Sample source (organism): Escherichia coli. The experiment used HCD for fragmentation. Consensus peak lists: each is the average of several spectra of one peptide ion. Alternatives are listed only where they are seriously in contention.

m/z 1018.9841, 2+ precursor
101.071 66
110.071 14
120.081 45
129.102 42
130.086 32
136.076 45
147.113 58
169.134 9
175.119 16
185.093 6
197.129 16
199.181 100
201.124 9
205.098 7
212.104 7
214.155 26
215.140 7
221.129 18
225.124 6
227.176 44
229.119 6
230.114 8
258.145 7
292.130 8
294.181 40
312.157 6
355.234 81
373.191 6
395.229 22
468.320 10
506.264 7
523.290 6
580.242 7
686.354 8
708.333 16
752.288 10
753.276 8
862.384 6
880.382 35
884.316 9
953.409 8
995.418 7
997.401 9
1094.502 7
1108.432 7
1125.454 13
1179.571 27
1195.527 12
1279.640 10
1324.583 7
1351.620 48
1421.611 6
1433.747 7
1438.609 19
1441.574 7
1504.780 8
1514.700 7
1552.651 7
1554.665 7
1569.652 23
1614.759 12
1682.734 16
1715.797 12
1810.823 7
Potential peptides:
  LIQLMNETVDGDYQTFK + a sodium ion in place of a proton (+21.982 Da) (site open): 99%
Protein match: Pyruvate dehydrogenase E1 component (aceE, P0AFG8); Protein positions: 311-327
Matched peaks:
* 147.113 = y1
* 294.181 = y2
* 395.229 = y3
* 523.290 = y4
* 686.354 = y5
* 880.382 = y7
* 995.418 = y8
* 1195.527 = y10
* 1324.583 = y11
* 1438.609 = y12
* 1569.652 = y13
* 1682.734 = y14
* 227.176 = b2
* 355.234 = b3
* 468.320 = b4
* 1351.620 = b12
* 1514.700 = b13
* 129.102 = y1-H2O
* 130.086 = y1-NH3
* 506.264 = y4-NH3
* 199.181 = a2
* 201.124 = int. TV
* 212.104 = int. QT-H2O
* 230.114 = int. QT
* 292.130 = int. YQ
* 373.191 = int. QLM
* 101.071 = imm. Q
* 120.081 = imm. F
* 136.076 = imm. Y